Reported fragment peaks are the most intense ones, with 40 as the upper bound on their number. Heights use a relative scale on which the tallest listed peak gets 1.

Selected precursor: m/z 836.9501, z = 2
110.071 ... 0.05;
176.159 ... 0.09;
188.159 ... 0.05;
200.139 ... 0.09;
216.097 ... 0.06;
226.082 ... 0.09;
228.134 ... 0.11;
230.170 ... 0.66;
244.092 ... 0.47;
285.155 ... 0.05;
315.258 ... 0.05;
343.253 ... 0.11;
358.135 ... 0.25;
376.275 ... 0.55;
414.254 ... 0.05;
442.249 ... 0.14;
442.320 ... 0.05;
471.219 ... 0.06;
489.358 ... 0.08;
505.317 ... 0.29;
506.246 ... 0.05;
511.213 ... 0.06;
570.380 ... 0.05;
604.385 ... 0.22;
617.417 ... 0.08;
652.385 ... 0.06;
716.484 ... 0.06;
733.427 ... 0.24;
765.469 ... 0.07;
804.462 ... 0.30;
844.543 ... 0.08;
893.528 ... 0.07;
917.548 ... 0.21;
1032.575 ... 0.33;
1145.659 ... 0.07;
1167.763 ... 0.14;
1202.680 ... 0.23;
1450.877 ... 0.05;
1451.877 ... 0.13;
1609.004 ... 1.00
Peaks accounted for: y(1) +K[TMT6plex] = 376.28, y(2) +E = 505.32, y(3) +V = 604.39, y(4) +E = 733.43, y(5) +A = 804.46, y(6) +L = 917.55, y(7) +D = 1032.58, y(8) +I = 1145.66, y(9) +G = 1202.68, b(2) +NE = 244.09, b(3) +N = 358.14, b(4) +L = 471.22, b(2)-H2O = 226.08, b(5)-NH3 = 511.21, a(2) = 216.10, internal NL-CO = 200.14, internal NL = 228.13, internal NLG = 285.16, tag ion = 230.17
Top candidate: NENLGIDLAEVEK[TMT6plex]
How sure: 99%
Molecular formula: C69[13C]4H122N17[15N]O26
Monoisotopic mass: 1671.8882 Da
Mass error: -1.5 ppm
Backbone bonds with an ion: 11 of 12
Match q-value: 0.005
Protein match: Spectrin beta chain (NEMVEDRAFT_v1g165235, A7S1C0)
Taxon: Nematostella vectensis
Precursor neutral mass: 1671.886 Da

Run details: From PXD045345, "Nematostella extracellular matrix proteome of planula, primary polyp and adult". The analysed material came from Nematostella vectensis. The sample: material: decellularized mesoglea (extracellular matrix). The enzyme used for digestion was trypsin. Measured on Q Exactive.